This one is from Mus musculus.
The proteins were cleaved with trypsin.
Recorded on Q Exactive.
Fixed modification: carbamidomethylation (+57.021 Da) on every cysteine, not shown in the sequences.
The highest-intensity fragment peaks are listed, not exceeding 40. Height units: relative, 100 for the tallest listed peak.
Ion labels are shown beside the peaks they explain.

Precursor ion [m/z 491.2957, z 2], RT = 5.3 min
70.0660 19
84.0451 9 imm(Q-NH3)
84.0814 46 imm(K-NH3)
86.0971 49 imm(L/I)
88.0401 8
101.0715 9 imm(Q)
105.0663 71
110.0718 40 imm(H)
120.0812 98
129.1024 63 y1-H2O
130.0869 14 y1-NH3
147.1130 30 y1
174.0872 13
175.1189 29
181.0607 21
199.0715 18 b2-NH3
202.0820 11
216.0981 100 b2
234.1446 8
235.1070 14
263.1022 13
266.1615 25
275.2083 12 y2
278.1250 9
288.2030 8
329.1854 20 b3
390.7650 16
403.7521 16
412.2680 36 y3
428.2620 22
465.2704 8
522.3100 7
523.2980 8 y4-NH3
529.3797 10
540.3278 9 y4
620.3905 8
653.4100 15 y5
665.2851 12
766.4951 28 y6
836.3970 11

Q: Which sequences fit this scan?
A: SQLIQHKK, 99%

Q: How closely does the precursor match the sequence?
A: The m/z calculates to 491.2956, so the error is +0.1 ppm.